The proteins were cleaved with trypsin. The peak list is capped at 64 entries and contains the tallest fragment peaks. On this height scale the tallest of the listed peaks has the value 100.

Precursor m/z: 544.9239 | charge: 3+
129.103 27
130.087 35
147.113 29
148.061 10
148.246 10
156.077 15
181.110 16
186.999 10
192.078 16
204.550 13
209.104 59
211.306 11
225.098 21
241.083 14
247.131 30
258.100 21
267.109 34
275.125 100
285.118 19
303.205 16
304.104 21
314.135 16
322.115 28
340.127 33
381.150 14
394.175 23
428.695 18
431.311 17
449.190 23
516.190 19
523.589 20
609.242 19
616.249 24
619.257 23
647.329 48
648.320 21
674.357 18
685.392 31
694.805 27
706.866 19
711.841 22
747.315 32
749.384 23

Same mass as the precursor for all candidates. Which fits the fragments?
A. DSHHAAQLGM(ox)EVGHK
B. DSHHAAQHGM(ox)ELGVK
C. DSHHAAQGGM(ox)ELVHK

(B)

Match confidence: 99%
What each peak is: y12++ at 647.33, y1-NH3 at 130.09, b3 at 340.13, b7 at 747.32, y7-CH4SO at 685.39, y1 at 147.11, b3-H2O at 322.12, y1-H2O at 129.10, b6 at 619.26, y7 at 749.38, precursor-CH4SO+++ at 523.59, b11++ at 609.24, y6-H2O at 674.36, y3 at 303.21